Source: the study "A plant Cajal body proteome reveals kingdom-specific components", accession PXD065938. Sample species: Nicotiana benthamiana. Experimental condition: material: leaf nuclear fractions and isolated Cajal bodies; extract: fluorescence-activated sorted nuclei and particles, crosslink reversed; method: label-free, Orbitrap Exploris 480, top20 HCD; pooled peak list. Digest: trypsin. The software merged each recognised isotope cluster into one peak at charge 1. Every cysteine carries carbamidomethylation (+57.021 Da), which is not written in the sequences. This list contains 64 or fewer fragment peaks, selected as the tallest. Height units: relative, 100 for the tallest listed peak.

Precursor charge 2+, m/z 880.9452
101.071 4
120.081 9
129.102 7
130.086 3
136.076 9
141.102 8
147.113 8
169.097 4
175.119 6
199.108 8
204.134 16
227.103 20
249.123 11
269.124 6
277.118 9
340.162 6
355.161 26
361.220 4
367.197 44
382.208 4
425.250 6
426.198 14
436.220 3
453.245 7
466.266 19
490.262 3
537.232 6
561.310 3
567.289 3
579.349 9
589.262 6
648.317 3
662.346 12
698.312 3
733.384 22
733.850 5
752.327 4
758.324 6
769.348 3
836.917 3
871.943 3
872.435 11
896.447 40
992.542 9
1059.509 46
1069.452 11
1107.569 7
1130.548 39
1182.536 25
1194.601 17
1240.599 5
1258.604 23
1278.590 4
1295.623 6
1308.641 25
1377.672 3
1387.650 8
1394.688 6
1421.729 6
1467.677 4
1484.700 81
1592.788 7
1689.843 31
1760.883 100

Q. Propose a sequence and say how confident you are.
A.
#1 APGNLNSDGENLLVYGK: very high, 99%

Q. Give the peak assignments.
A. y1 +K (147.11) | y2 +G (204.13) | y3 +Y (367.20) | y4 +V (466.27) | y5 +L (579.35) | y9 (992.54) | y10 +D (1107.57) | y11 +S (1194.60) | y12 +N (1308.64) | y13 +L (1421.73) | y15 +GN (1592.79) | y16 +P (1689.84) | b2 +AP (169.10) | b4 +GN (340.16) | b5 +L (453.25) | b6 +N (567.29) | b8 +SD (769.35) | b11 +GEN (1069.45) | b12 +L (1182.54) | b13 +L (1295.62) | b14 +V (1394.69) | y1-H2O (129.10) | y1-NH3 (130.09) | y16-NH3^2 (836.92) | b5-NH3 (436.22) | b8-NH3 (752.33) | b13-NH3 (1278.59) | b14-NH3 (1377.67) | a2 (141.10) | a5 (425.25) | p-H2O^2 (871.94) | p-NH3^2 (872.44) | p (1760.88) | PGN internal (269.12) | PGNL internal (382.21) | Imm-Y (136.08)

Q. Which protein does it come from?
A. magnesium chelatase (LOC104240347, A0A1U7Y2M3, Nicotiana sylvestris), residues 597 to 613; number of other genes with the same peptide: 1.

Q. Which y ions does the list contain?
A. y1, y2, y3, y4, y5, y9, y10, y11, y12, y13, y15 and y16.